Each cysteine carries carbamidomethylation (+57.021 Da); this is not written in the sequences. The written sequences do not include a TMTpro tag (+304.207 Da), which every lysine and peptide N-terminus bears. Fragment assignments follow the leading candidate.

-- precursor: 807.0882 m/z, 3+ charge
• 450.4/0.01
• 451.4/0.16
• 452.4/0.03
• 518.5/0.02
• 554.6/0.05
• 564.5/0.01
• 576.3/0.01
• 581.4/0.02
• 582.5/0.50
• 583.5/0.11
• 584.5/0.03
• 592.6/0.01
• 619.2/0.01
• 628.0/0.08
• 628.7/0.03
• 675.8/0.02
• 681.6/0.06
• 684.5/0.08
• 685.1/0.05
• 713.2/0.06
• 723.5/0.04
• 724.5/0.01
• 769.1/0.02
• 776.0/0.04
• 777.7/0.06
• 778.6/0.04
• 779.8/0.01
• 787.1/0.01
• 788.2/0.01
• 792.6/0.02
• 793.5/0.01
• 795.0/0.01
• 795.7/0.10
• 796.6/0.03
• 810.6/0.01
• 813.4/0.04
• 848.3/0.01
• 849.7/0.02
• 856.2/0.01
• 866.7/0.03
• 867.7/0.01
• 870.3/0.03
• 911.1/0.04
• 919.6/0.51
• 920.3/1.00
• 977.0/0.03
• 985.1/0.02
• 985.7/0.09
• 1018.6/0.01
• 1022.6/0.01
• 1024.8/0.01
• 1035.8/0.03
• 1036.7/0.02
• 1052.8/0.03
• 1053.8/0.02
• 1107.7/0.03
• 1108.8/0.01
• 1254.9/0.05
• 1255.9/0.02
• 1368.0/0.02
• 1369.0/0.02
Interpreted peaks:
y1 +K: 451.4
y2 +M: 582.5
y3 +V: 681.6
y4 +N: 795.7
y5 +A: 866.7
y7 +GE: 1052.8
b4: 723.5
b8: 1107.7
b8^2+: 554.6
b9 +F: 1254.9
b9^2+: 628.0
b10^2+ +L: 684.5
b11^2+ +G: 713.2
b14^2+ +EAN: 870.3
b15^2+ +V: 919.6
y7-17: 1035.8
y1 isotope: 452.4
b4 isotope: 724.5
y5 isotope: 867.7
y7 isotope: 1053.8
b8 isotope: 1108.8
b9 isotope: 1255.9
Sequence: EGTMSPEAFLGEANVMK
Reliability: high
Close rivals: none close
Modified residues: only the fixed ones
Elemental formula: C93[13C]14H173N21[15N]4O33S2
Explained intensity: 50%
Backbone bonds with an ion: 10 of 16
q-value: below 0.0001
Organism: Homo sapiens
Observed mass: 2418.243 Da
Order not fixed by the main ion series: E1-M4, S5-A8

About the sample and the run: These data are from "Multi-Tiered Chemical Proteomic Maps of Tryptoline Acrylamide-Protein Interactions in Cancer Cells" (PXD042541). Sample from Homo sapiens. Sample conditions: strain: Ramos; material: cells. The peptides result from digestion with trypsin. These are CID spectra. Fragment tolerance: 0.5 m/z.